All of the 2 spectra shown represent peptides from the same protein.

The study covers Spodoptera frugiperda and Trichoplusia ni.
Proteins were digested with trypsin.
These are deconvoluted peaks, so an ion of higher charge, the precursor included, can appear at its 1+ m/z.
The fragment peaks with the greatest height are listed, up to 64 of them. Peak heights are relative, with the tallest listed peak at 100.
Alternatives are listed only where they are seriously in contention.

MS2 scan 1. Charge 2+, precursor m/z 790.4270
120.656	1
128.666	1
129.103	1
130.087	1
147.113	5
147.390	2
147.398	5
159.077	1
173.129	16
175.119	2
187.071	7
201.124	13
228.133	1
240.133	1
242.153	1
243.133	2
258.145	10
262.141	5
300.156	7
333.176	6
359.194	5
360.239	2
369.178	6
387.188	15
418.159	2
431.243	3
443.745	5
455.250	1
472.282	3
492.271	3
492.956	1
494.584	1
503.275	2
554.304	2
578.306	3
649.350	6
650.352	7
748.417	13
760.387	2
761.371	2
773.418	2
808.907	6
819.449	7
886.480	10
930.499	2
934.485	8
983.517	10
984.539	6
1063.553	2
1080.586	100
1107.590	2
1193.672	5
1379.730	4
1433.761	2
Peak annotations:
mz,ion
147.11,y1
262.14,y2
333.18,y3
650.35,y6
886.48,y8
443.75,y8++
492.27,y9++
1080.59,y10
1193.67,y11
1379.73,y13
201.12,b2
258.15,b3
387.19,b4
930.50,b9
1433.76,b14
129.10,y1-H2O
130.09,y1-NH3
1063.55,y10-NH3
240.13,b3-H2O
369.18,b4-H2O
173.13,a2
359.19,a4
159.08,int GE-CO
187.07,int GE
242.15,int AVA
243.13,int EL
300.16,int LGE
431.24,int PPHV
578.31,int PPHVF
649.35,int PPHVFA
Candidates: {"SLGELPPHVFAVADK": 0.99}

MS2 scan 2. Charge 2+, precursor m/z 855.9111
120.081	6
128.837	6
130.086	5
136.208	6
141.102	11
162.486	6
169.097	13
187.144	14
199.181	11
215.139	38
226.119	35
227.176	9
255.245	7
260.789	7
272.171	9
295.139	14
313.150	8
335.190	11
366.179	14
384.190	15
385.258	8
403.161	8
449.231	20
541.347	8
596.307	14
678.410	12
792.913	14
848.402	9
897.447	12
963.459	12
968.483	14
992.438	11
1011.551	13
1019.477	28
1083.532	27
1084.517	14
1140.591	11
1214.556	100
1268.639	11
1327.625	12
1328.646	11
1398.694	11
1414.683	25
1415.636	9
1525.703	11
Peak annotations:
mz,ion
335.19,y3
449.23,y4
596.31,y5
897.45,y8
968.48,y9
1083.53,y10
1214.56,y11
1327.63,y12
1414.68,y13
169.10,b2
384.19,b4
130.09,y1-NH3
1525.70,y14-NH3
366.18,b4-H2O
141.10,a2
226.12,int PQ
295.14,int PQS-H2O
313.15,int PQS
120.08,immonium F
Candidates: {"APQSIMDAGMLFNSTK": 0.99}

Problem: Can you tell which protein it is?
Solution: Myosin heavy chain 95F isoform X1 (LOC113500466, A0A7E5W9C5, Trichoplusia ni).

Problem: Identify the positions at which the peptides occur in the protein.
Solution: SLGELPPHVFAVADK (119-133), APQSIMDAGMLFNSTK (1121-1136).

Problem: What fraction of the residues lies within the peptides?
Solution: Covered residues: 31/1248 (2%).